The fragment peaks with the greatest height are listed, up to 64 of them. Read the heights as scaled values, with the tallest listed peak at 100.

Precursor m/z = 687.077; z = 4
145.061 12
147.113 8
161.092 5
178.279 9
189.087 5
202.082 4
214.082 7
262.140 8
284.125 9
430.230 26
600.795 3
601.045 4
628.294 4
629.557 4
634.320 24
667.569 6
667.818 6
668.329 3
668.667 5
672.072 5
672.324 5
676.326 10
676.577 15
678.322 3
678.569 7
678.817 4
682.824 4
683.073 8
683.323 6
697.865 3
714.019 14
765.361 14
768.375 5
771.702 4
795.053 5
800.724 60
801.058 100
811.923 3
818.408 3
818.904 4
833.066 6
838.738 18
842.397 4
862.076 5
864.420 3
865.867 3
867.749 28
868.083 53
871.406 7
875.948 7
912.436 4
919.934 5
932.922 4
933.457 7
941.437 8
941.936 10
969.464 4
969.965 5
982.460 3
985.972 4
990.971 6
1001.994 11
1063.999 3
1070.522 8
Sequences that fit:
1) (carb)-TSNPYHHDQLDRIFNVMGFPADK: favoured, 65%
2) another sequence or form: outside chance, 35%
Precursor neutral mass: 2744.279 Da
Peaks accounted for: {"b1": 145.061, "y1": 147.113, "internal SN": 202.082, "b2-18": 214.082, "y2": 262.140, "internal PAD": 284.125, "y4": 430.230, "y20(4+)": 600.795, "y20(4+)+i": 601.045, "y6": 634.320, "y17(3+)": 668.329, "y17(3+)+i": 668.667, "precursor-17(4+)": 682.824, "precursor-17(4+)+i": 683.073, "precursor-17(4+)+2i": 683.323, "y12(2+)": 697.865, "y18(3+)": 714.019, "y7": 765.361, "y19(3+)": 768.375, "y20(3+)": 800.724, "y20(3+)+i": 801.058, "y14(2+)": 811.923, "y21(3+)": 838.738, "y22(3+)": 867.749, "y22(3+)+i": 868.083, "y15(2+)": 875.948, "b15-17(2+)": 932.922, "y16(2+)": 933.457, "b15(2+)": 941.437, "b15(2+)+i": 941.936, "b16-17(2+)": 982.460, "b16(2+)": 990.971, "y17(2+)": 1001.994, "y18(2+)": 1070.522}

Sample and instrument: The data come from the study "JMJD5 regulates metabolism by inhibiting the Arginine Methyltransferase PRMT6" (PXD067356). The study's record names Homo sapiens and Mus musculus. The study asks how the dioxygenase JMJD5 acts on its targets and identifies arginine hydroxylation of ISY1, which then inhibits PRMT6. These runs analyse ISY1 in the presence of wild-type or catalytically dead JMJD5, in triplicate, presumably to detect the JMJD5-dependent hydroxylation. Recorded for this sample: genotype: JMJD5 catalytically dead mutant. Proteins were digested with trypsin. The spectra come from Orbitrap Fusion Lumos, and fragmentation was by HCD.